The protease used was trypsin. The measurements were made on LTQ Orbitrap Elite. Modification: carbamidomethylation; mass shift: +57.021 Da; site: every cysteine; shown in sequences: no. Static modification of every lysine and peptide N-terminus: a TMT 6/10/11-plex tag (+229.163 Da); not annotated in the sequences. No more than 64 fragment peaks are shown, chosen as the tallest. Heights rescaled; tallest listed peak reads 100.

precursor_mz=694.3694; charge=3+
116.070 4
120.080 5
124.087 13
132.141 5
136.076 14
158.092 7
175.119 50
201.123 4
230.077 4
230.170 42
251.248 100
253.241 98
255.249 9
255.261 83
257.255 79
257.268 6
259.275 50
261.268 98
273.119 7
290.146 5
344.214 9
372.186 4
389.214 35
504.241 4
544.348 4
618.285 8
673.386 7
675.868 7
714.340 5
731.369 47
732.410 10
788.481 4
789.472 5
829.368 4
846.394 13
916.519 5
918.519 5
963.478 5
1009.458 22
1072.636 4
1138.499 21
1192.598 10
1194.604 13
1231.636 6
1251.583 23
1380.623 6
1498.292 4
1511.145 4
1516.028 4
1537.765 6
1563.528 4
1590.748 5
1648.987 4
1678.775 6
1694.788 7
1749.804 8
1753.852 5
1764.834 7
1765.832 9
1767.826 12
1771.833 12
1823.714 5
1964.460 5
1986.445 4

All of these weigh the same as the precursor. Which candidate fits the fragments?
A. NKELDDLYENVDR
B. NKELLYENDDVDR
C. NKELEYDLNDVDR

Answer: C
A count of matched b and y ions gives 7 for A, 8 for B and 15 for C.

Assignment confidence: 0.99
What each peak is:
* 175.119 = y1
* 731.369 = y6
* 230.170 = whole tag
* 389.214 = y3
* 1251.583 = y10
* 1009.458 = y8
* 1138.499 = y9
* 136.076 = imm(Y)
* 846.394 = y7
* 732.410 = b8 2+
* 344.214 = b1
* 618.285 = y5
* 273.119 = y2-NH3
* 675.868 = b7 2+
* 158.092 = y1-NH3
* 1380.623 = y11
* 714.340 = y6-NH3
* 290.146 = y2
* 504.241 = y4
* 372.186 = y3-NH3
* 1072.636 = b5
* 829.368 = y7-NH3